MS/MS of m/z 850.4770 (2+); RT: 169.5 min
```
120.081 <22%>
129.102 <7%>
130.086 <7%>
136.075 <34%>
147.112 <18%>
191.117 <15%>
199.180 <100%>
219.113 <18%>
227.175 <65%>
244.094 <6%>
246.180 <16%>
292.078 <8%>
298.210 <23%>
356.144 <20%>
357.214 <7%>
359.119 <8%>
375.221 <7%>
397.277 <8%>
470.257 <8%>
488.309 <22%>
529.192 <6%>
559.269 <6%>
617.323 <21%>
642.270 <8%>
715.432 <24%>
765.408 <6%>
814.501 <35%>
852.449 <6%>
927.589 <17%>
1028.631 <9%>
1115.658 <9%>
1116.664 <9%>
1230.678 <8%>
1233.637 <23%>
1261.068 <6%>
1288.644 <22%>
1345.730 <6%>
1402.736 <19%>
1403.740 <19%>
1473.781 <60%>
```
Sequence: LIAGDDSTIVQVLEVK, firm
Molecular formula: C75H130N18O26; Bond coverage: 13 of 15; From protein: Nucleolar pre-ribosomal-associated protein 1 (URB1, O60287); Residues: 206-221; Taxon: Homo sapiens
Fragment annotation:
199.180	a(2)
227.175	b(2)
1473.781	y(14)
814.501	y(7)
715.432	y(6)
298.210	b(3)
488.309	y(4)
1403.740	y(13) 13C
1402.736	y(13)
147.112	y(1)
927.589	y(8)
246.180	y(2)
1028.631	y(9)
1116.664	y(10) 13C
1115.658	y(10)
359.119	internal AGDD
470.257	b(5)
1230.678	y(11)
129.102	y(1)-H2O
357.214	y(3)-H2O
375.221	y(3)
130.086	y(1)-NH3
1345.730	y(12)
244.094	internal AGD

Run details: Sample species: Homo sapiens. The sample: strain: K562; treatment: none (nuclear proteome); extract: nuclear extract, FASP digest; method: label-free, SAX fractionation; fraction: SAX pH 5. Acquired with HCD fragmentation.